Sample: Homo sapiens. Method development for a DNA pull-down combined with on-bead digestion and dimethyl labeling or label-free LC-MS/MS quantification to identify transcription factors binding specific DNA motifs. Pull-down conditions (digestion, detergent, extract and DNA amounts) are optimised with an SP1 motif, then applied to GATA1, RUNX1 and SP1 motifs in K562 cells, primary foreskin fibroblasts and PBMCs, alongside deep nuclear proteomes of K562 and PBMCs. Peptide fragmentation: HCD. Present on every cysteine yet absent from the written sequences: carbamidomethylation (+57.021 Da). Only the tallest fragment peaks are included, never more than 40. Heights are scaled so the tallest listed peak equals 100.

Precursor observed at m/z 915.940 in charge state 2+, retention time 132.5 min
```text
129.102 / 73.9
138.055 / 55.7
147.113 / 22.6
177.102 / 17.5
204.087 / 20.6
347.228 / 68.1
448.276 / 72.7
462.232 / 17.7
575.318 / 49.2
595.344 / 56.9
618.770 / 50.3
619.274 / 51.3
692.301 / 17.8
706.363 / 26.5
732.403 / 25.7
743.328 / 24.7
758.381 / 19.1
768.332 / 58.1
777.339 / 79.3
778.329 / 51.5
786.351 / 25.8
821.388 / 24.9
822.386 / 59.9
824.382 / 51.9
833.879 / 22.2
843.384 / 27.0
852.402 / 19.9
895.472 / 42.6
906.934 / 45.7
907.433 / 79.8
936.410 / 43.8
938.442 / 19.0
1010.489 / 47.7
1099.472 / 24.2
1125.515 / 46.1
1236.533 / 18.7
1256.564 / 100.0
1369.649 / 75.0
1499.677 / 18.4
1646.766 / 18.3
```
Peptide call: KGFELMDDYHFTSIK
Conf.: confident, 99%
PTMs: none
Intensity explained: 74%
Backbone bonds with an ion: 11 of 14
From protein: Myeloid cell nuclear differentiation antigen (MNDA, P41218)
Position in protein: 12-26
Residues the ladder does not order: K1-E4
Peak assignments: {"y10": 1256.564, "parent-NH3(2+)": 907.433, "b13-H2O(2+)": 777.339, "y11": 1369.649, "y1-H2O": 129.102, "y4": 448.276, "y3": 347.228, "y5": 595.344, "b10(2+) M+1": 619.274, "b10(2+)": 618.770, "b5": 575.318, "y8": 1010.489, "y9": 1125.515, "parent-H2O(2+)": 906.934, "b8": 936.410, "y7": 895.472, "y14-NH3(2+)": 843.384, "b6": 706.363, "b13(2+)": 786.351, "y6": 732.403, "b7": 821.388, "b9": 1099.472, "y1": 147.113, "b14-H2O(2+)": 833.879, "b10": 1236.533, "b11(2+)": 692.301, "b4": 462.232}